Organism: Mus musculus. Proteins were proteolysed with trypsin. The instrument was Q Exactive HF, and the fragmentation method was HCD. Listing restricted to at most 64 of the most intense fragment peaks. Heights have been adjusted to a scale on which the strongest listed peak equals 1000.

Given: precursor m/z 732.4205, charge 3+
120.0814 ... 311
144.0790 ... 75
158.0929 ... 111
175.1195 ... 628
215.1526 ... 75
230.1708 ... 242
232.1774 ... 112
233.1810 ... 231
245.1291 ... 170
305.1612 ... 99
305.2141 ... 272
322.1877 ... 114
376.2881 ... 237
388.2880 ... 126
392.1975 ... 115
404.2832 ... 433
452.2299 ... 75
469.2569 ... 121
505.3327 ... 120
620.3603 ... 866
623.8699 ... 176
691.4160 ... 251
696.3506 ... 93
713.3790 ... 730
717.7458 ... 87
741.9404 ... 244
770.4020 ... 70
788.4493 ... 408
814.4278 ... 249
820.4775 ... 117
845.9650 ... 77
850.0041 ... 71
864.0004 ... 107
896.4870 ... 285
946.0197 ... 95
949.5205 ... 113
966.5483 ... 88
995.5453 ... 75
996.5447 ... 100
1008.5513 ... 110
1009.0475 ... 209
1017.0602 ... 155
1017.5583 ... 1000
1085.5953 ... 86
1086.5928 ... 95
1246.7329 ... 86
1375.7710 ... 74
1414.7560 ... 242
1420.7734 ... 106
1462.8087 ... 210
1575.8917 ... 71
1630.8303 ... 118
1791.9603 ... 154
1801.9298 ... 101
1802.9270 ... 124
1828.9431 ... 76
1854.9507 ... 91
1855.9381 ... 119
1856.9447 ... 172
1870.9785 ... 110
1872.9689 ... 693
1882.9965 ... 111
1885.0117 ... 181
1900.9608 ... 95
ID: (+304.21)-VTDLSEK(+304.21)TPFFFR (99%)
Mods: a TMTpro tag on the N-terminus and a TMTpro tag on K7; Elemental formula: C91[13C]14H161N19[15N]4O27; Calculated mass: 2194.2283 Da; Error: +5.2 ppm; Explained intensity: 57%; Cleavages seen: 11 of 12; Source protein: Titin (Ttn, A2ASS6); Location: 29215-29227
Explained peaks:
120.0814 ... 311 <F immonium>
144.0790 ... 75 <?>
158.0929 ... 111 <y1-NH3>
175.1195 ... 628 <y1>
215.1526 ... 75 <?>
230.1708 ... 242 <?>
232.1774 ... 112 <?>
233.1810 ... 231 <?>
245.1291 ... 170 <internal PF>
305.1612 ... 99 <y2-NH3>
305.2141 ... 272 <whole tag>
322.1877 ... 114 <y2>
376.2881 ... 237 <a1>
388.2880 ... 126 <?>
392.1975 ... 115 <internal PFF>
404.2832 ... 433 <b1>
452.2299 ... 75 <y3-NH3>
469.2569 ... 121 <y3>
505.3327 ... 120 <b2>
620.3603 ... 866 <b3>
623.8699 ... 176 <y7^2+>
691.4160 ... 251 <b7^2+>
696.3506 ... 93 <y5-NH3>
713.3790 ... 730 <y5>
717.7458 ... 87 <?>
741.9404 ... 244 <b8^2+>
770.4020 ... 70 <?>
788.4493 ... 408 <y10^2+>
814.4278 ... 249 <y6>
820.4775 ... 117 <b5>
845.9650 ... 77 <y11^2+>
850.0041 ... 71 <?>
864.0004 ... 107 <b10^2+>
896.4870 ... 285 <y12^2+>
946.0197 ... 95 <?>
949.5205 ... 113 <b6>
966.5483 ... 88 <?>
995.5453 ... 75 <?>
996.5447 ... 100 <?>
1008.5513 ... 110 <?>
1009.0475 ... 209 <?>
1017.0602 ... 155 <?>
1017.5583 ... 1000 <?>
1085.5953 ... 86 <?>
1086.5928 ... 95 <?>
1246.7329 ... 86 <y7>
1375.7710 ... 74 <y8>
1414.7560 ... 242 <?>
1420.7734 ... 106 <?>
1462.8087 ... 210 <y9>
1575.8917 ... 71 <y10>
1630.8303 ... 118 <?>
1791.9603 ... 154 <y12>
1801.9298 ... 101 <?>
1802.9270 ... 124 <?>
1828.9431 ... 76 <?>
1854.9507 ... 91 <?>
1855.9381 ... 119 <?>
1856.9447 ... 172 <?>
1870.9785 ... 110 <?>
1872.9689 ... 693 <?>
1882.9965 ... 111 <?>
1885.0117 ... 181 <?>
1900.9608 ... 95 <?>